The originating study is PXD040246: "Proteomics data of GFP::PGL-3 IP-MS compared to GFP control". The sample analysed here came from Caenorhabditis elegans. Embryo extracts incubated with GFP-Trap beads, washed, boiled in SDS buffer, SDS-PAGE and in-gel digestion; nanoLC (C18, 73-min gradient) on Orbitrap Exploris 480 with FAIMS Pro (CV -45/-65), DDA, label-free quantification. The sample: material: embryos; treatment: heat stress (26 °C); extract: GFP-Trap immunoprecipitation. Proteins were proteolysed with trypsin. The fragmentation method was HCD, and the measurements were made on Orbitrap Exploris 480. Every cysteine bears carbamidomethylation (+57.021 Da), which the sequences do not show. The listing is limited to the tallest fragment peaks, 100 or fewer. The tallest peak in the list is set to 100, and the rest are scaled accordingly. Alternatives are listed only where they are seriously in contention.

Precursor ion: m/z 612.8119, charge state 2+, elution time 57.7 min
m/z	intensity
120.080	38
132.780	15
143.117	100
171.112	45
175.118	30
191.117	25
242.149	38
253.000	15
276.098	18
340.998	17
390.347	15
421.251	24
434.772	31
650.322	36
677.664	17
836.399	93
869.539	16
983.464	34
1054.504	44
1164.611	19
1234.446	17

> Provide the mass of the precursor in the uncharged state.
1223.609 Da; that is (m/z − 1.00728) times 2.

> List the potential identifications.
1. GIAFWNDFVR (very strong)

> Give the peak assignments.
imm(F) 120.080 | a2 143.117 | b2 171.112 | y1 175.118 | b3 242.149 | y3 421.251 | y5 650.322 | y6 836.399 | y7 983.464 | y8 1054.504

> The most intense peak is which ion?
The signal at m/z 143.117 is annotated a2: the first 2 residues (GI), charge 1+, minus CO.

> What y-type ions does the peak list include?
y1, y3, y5, y6, y7 and y8.

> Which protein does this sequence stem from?
Double-strand telomeric DNA-binding proteins 2 (tebp-2, Q22429), residues 390 to 399.